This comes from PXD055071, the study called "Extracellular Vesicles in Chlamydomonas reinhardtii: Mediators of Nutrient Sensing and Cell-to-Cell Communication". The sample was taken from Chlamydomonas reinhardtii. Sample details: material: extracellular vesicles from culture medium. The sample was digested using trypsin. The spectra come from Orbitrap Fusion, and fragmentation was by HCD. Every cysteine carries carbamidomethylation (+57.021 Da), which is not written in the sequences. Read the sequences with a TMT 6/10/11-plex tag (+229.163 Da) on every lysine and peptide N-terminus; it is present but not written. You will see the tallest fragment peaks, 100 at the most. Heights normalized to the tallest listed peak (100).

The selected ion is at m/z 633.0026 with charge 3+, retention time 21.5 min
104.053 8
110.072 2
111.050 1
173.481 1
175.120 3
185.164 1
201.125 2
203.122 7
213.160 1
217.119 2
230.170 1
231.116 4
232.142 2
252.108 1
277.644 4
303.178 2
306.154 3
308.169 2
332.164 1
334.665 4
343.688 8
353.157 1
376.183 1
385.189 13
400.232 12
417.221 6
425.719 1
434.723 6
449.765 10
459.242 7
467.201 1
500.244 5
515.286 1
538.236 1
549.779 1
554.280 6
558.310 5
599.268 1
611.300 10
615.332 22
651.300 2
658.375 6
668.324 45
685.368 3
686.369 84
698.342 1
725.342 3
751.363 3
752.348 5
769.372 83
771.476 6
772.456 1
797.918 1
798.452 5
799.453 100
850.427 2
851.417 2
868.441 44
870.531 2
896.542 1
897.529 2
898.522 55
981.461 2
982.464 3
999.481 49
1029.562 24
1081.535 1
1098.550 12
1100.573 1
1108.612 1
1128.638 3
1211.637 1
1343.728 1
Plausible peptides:
1. NDVGALVMVTGGHNAGR (prob. 0.99)
Molecular formula: C76[13C]4H134N25[15N]O25S | Bond coverage: 15 of 16 | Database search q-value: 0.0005 | Protein: 40S ribosomal protein S4 (CHLRE_06g308250v5, A8IMP6) | Species: Chlamydomonas reinhardtii
Ion assignments:
  175.120 y1
  232.142 y2
  303.178 y3
  417.221 y4
  554.280 y5
  277.644 y5(2+)
  611.300 y6
  306.154 y6(2+)
  668.324 y7
  334.665 y7(2+)
  769.372 y8
  385.189 y8(2+)
  868.441 y9
  434.723 y9(2+)
  999.481 y10
  500.244 y10(2+)
  1098.550 y11
  549.779 y11(2+)
  1211.637 y12
  459.242 b2
  558.310 b3
  615.332 b4
  686.369 b5
  799.453 b6
  898.522 b7
  1029.562 b8
  1128.638 b9
  1343.728 b12
  797.918 b14(2+)
  651.300 y7-NH3
  751.363 y8-H2O
  752.348 y8-NH3
  376.183 y8-H2O(2+)
  850.427 y9-H2O
  851.417 y9-NH3
  425.719 y9-H2O(2+)
  982.464 y10-NH3
  658.375 a5
  870.531 a7
  185.164 int(LV-CO)
  201.125 int(VT)
  203.122 int(VM-CO)
  213.160 int(LV)
  231.116 int(VM)
  252.108 int(HN)
  332.164 int(MVT)
  353.157 int(TGGH)
  104.053 imm. M
  110.072 imm. H
  230.170 tag ion